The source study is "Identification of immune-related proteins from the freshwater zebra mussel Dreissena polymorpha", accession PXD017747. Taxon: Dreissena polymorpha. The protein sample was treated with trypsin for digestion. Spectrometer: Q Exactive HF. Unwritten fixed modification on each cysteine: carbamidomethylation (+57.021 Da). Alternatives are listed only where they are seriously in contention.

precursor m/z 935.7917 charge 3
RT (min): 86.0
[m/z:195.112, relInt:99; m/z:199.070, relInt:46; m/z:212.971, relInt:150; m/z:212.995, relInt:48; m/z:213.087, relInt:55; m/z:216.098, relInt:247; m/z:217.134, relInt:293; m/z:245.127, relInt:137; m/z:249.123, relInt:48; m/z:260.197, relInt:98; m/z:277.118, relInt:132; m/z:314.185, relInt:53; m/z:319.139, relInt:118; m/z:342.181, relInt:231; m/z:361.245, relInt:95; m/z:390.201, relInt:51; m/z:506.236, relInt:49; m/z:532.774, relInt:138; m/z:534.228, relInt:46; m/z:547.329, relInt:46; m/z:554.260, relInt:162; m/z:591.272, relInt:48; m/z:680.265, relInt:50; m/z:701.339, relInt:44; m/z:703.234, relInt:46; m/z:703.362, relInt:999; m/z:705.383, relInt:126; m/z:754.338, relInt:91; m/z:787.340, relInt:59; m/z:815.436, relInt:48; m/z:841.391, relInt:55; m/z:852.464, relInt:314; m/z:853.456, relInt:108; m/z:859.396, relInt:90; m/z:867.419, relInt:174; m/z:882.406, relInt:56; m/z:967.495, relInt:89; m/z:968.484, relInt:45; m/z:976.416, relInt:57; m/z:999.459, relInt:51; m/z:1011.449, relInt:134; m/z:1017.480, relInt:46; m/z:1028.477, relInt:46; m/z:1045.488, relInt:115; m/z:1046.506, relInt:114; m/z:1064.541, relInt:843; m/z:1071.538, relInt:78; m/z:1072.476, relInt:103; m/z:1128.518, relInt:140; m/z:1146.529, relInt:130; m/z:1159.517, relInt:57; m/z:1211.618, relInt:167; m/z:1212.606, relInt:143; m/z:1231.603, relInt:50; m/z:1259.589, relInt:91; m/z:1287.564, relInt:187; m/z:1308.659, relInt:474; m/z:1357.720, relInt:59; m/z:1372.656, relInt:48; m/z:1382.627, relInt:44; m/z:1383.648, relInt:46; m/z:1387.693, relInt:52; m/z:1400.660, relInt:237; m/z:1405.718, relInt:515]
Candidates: {"SQNGFYKGEFELPPFPDFGTWTIK": "99%"}
Chemical formula: C135H185N29O37; Error: +1.7 ppm; Share of listed intensity explained: 75%; Bond coverage: 15 of 23; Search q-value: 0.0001; Taxon: Dreissena polymorpha; Neutral mass: 2804.353 Da; Order not shown by the fragments: S1-Q2, N3-F5, Y6-G8, F10-E11, G19-T20, I23-K24
Fragment matches: 260.197 = y2 | 361.245 = y3 | 547.329 = y4 | 705.383 = y6 | 852.464 = y7 | 967.495 = y8 | 1064.541 = y9 | 532.774 = y9(2+) | 1211.618 = y10 | 1308.659 = y11 | 1405.718 = y12 | 703.362 = y12(2+) | 216.098 = b2 | 534.228 = b5 | 882.406 = b8 | 1011.449 = b9 | 506.236 = b9(2+) | 1287.564 = b11 | 1400.660 = b12 | 1387.693 = y12-H2O | 1046.506 = y18-NH3(2+) | 199.070 = b2-NH3 | 680.265 = b6-NH3 | 1382.627 = b12-H2O | 1383.648 = b12-NH3 | 1372.656 = a12 | 195.112 = int PP | 213.087 = int PD | 217.134 = int PF-CO | 245.127 = int PF | 249.123 = int EF-CO | 277.118 = int EF | 319.139 = int NGF | 342.181 = int PPF | 390.201 = int FEL | 554.260 = int PPFPD